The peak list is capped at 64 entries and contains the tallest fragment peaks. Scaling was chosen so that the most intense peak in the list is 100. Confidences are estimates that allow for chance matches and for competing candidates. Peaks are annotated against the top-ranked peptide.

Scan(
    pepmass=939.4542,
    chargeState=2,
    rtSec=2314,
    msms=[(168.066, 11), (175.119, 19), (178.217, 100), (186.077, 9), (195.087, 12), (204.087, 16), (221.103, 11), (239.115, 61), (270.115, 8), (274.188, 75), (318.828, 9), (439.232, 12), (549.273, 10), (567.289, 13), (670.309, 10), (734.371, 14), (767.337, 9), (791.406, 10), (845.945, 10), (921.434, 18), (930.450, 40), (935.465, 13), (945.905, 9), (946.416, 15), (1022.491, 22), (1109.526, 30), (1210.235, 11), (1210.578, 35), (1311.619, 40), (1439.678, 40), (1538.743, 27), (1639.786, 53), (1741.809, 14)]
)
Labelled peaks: y(1) at 175.119 | y(2) at 274.188 | y(7) at 791.406 | y(9) at 935.465 | y(10) at 1022.491 | y(11) at 1109.526 | y(12) at 1210.578 | y(13) at 1311.619 | y(14) at 1439.678 | y(15) at 1538.743 | y(16) at 1639.786 | b(2) at 239.115 | b(4) at 439.232 | b(5) at 567.289 | b(2)-H2O at 221.103 | b(5)-H2O at 549.273 | p-H2O(2+) at 930.450
First choice: HTTVQTTSSGSGPFTDVR, 0.99
PTMs: none
Cleavages seen: 11 of 17
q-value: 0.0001
From protein: Fibronectin (FN1, G7N8U7)
Location: 273-290
Taxon: Macaca mulatta

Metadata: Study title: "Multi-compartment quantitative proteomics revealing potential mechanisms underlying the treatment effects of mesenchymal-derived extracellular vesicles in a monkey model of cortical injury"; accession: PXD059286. The sample was prepared from Macaca mulatta. Conditions of this sample: material: depleted plasma; health: cortical injury of primary motor cortex; time: 14 days after injury (before second infusion). The peptides result from digestion with trypsin. Setup: Orbitrap Fusion Lumos, HCD.